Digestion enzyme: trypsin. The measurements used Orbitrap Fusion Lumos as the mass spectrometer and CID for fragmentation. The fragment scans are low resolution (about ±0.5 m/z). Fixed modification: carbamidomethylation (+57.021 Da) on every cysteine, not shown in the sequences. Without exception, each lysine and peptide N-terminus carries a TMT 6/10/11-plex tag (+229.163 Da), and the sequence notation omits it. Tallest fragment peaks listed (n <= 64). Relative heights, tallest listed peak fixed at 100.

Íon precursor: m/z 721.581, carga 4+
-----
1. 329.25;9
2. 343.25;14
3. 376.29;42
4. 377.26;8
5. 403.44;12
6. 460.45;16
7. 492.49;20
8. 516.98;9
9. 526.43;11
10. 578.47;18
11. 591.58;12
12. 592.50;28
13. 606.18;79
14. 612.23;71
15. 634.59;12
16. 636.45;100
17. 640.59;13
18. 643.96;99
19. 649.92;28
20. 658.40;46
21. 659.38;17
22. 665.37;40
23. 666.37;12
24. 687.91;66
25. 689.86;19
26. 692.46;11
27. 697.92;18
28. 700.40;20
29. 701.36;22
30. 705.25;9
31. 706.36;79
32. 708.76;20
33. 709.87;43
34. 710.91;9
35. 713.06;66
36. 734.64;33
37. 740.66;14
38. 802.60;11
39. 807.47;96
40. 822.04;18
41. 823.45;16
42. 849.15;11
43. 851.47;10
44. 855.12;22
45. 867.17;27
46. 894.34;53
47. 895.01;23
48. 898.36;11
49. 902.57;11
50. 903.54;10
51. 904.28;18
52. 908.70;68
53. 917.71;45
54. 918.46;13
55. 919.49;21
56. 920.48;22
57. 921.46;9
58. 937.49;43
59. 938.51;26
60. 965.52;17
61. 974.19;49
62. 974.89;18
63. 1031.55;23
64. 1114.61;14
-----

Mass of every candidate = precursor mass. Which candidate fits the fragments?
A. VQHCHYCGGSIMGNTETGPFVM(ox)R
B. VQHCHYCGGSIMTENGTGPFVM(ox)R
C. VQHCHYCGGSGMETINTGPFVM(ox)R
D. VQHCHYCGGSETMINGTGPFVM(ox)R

The answer is C.

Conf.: secure
Ions assigned:
m/z 329.25: b1
m/z 612.23: b14^3
m/z 636.45: b8^2
m/z 665.37: y5
m/z 666.37: y5 13C
m/z 687.91: b16^3
m/z 706.36: y12^2
m/z 802.60: b12^2
m/z 823.45: y7
m/z 867.17: b13^2
m/z 917.71: b14^2
m/z 919.49: y8-18
m/z 920.48: y8-17
m/z 921.46: y8-17 13C
m/z 937.49: y8
m/z 938.51: y8 13C
m/z 974.19: b15^2